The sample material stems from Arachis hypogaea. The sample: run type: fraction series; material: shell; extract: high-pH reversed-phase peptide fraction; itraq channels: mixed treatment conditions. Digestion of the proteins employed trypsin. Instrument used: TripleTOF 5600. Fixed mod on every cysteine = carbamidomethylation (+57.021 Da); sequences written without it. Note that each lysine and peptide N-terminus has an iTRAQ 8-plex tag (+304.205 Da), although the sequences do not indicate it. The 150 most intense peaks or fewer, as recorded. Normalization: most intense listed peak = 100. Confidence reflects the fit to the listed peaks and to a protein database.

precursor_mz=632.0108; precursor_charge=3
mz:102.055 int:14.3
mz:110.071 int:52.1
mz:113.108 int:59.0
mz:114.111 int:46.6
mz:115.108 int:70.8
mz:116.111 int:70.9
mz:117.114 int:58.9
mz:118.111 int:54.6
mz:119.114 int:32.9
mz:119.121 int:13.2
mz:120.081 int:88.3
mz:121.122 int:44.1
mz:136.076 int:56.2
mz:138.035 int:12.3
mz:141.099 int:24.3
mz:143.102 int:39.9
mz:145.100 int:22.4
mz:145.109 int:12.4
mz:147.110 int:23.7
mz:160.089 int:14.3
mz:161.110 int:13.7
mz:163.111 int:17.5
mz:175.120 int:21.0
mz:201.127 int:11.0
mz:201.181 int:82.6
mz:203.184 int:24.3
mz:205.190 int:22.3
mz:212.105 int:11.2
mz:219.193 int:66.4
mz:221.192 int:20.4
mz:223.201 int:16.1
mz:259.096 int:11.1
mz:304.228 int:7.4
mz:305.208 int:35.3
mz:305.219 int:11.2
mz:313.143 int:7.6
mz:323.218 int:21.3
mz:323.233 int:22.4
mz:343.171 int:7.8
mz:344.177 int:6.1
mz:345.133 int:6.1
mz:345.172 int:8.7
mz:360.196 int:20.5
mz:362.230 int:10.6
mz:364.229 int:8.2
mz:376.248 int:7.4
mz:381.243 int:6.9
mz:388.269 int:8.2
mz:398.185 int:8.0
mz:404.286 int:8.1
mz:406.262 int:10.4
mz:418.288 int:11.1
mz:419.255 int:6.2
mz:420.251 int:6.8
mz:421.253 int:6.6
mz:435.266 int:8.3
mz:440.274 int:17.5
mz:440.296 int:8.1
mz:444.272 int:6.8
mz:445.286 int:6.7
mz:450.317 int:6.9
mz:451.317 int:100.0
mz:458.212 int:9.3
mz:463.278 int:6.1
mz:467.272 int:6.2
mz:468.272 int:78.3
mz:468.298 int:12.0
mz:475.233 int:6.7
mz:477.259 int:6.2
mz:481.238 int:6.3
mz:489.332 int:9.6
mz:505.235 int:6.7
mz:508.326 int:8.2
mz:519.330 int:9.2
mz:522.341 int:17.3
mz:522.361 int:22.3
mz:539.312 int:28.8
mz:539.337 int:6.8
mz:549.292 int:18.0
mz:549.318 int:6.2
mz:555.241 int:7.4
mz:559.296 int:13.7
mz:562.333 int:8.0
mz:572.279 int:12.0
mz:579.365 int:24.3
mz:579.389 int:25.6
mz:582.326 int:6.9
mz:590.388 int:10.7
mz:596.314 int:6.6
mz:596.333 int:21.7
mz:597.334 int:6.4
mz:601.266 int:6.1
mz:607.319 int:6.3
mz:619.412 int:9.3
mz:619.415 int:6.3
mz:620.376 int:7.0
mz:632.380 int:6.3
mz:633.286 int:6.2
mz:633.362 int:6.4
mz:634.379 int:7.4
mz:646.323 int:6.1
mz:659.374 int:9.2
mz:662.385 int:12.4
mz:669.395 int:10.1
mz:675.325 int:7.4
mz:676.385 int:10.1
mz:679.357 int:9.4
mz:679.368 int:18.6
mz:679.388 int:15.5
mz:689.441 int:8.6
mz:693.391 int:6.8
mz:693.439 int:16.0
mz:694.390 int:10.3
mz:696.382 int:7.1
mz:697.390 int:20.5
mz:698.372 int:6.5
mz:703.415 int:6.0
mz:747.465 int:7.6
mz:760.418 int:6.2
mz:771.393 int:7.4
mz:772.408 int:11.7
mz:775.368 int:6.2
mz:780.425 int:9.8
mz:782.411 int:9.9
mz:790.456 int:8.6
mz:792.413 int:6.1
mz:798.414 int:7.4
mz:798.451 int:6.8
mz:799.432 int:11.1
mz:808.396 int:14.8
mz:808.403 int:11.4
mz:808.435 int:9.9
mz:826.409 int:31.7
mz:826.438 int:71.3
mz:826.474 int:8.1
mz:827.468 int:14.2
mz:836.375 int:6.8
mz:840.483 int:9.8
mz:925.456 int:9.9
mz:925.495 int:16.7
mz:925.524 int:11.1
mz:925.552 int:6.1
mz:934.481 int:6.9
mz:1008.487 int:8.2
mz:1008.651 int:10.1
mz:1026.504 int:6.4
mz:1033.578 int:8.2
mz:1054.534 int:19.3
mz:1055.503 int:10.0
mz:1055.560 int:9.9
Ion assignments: 451.317 = y1 +K | 522.361 = y2 +A | 579.365 = y3 +G | 840.483 = y5 +FN | 468.272 = b1 +Y | 539.312 = b2 +A | 596.333 = b3 +G | 697.390 = b4 +T | 826.438 = b5 +E | 925.495 = b6 +V | 1054.534 = b7 +E | 676.385 = y4-NH3 | 679.368 = b4-H2O | 808.403 = b5-H2O | 440.274 = a1 | 102.055 = imm. E | 136.076 = imm. Y | 113.108 = tag reporter | 114.111 = tag reporter | 115.108 = tag reporter | 116.111 = tag reporter | 117.114 = tag reporter | 118.111 = tag reporter | 119.114 = tag reporter | 119.121 = tag reporter | 121.122 = tag reporter | 597.334 = b3+i
Possible identities:
#1 YAGTEVEFNGAK (99%)
Modified residues: only the fixed ones
Molecular formula: C71[13C]14H132N20[15N]2O26
Calculated monoisotopic mass: 1893.0094 Da
Precursor error: +0.6 ppm
Share of listed intensity explained: 39%
Cleavages seen: 10 of 11
Order not fixed by the main ion series: F8-N9